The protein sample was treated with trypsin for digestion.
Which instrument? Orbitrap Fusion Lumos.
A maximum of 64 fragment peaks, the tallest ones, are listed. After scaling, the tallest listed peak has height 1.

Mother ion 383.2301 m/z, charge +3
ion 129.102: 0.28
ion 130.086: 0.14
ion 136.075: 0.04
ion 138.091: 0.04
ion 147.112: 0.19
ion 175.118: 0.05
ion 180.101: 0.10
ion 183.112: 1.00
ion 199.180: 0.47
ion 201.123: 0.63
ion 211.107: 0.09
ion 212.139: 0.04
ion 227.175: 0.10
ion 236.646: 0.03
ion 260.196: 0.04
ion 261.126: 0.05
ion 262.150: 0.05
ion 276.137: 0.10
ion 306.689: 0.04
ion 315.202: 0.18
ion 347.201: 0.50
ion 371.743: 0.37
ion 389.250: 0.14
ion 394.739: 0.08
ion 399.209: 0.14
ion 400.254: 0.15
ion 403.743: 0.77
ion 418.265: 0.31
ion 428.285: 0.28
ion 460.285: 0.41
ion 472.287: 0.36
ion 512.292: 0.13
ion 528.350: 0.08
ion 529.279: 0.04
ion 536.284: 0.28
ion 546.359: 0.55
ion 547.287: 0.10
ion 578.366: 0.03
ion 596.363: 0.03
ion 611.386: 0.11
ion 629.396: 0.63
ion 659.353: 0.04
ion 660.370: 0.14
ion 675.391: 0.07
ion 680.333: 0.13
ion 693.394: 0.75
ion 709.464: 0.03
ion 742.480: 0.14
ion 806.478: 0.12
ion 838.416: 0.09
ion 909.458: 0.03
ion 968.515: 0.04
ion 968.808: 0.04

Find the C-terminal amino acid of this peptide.
Lysine, written K.

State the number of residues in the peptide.
10 residues.

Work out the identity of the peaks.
{"147.112": "y1", "260.196": "y2", "418.265": "y4", "546.359": "y5", "693.394": "y6", "347.201": "y6²⁺", "806.478": "y7", "403.743": "y7²⁺", "460.285": "y8²⁺", "129.102": "y1-H2O", "130.086": "y1-NH3", "400.254": "y4-H2O", "528.350": "y5-H2O", "629.396": "y6-CH4SO", "315.202": "y6-CH4SO²⁺", "742.480": "y7-CH4SO", "371.743": "y7-CH4SO²⁺", "394.739": "y7-H2O²⁺", "428.285": "y8-CH4SO²⁺", "211.107": "b2-H2O", "201.123": "a2", "199.180": "internal-LI-CO", "227.175": "internal-LI", "261.126": "internal-IM[Oxidation]", "276.137": "internal-M[Oxidation]K"}

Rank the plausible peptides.
EVLIM[Oxidation]KGTIK (confidence 99%)

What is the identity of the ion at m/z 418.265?
The identity of the m/z 418.265 peak is y4: the last 4 residues (GTIK), charge 1+.

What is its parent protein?
Small ribosomal subunit protein uS2 (SS50377_18542, V6LCN2), residues 176 to 185.